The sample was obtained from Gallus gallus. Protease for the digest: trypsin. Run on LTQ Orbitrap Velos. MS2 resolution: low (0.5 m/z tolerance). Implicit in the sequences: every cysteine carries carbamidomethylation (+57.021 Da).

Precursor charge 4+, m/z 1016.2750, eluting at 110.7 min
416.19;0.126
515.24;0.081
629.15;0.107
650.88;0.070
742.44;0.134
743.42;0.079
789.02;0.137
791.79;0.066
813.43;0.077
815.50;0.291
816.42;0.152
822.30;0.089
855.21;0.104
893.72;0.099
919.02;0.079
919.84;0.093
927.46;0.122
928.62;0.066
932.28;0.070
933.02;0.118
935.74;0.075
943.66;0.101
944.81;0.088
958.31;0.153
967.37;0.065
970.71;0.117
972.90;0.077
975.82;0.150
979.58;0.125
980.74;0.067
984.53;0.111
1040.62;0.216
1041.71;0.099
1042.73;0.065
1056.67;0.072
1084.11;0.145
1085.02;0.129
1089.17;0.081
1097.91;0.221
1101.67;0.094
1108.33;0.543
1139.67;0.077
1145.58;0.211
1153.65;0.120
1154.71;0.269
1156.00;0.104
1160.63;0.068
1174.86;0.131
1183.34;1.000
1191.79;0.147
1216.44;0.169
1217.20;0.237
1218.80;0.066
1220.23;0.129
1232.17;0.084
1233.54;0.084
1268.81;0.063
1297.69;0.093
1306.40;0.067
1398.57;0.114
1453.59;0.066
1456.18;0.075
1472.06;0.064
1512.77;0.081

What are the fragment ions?
416.19 is y4; 515.24 is y5; 815.50 is y8; 943.66 is y9; 1056.67 is y10; 855.21 is y16²⁺; 919.02 is y17²⁺; 975.82 is y18²⁺; 1097.91 is y20²⁺; 789.02 is y22³⁺; 1232.17 is y23²⁺; 932.28 is y26³⁺; 970.71 is y27³⁺; 1084.11 is y30³⁺; 1220.23 is y34³⁺; 742.44 is b7; 813.43 is b8; 927.46 is b9; 1040.62 is b10; 1153.65 is b11; 1268.81 is b12; 1216.44 is b34³⁺; 629.15 is y12²⁺ or b6; 743.42 is b7 iso1; 816.42 is y8 iso1; 928.62 is b9 iso1; 1041.71 is b10 iso1

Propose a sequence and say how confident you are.
SFVASHIANILDSDEVGIEDLKSHVEEALKGNEVPTAK
Estimated confidence: firm, 99%

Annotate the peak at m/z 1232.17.
m/z 1232.17 is y23²⁺: the last 23 residues (VGIEDLKSHVEEALKGNEVPTAK), charge 2+.

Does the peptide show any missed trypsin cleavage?
2, C-terminal to K22 and K30.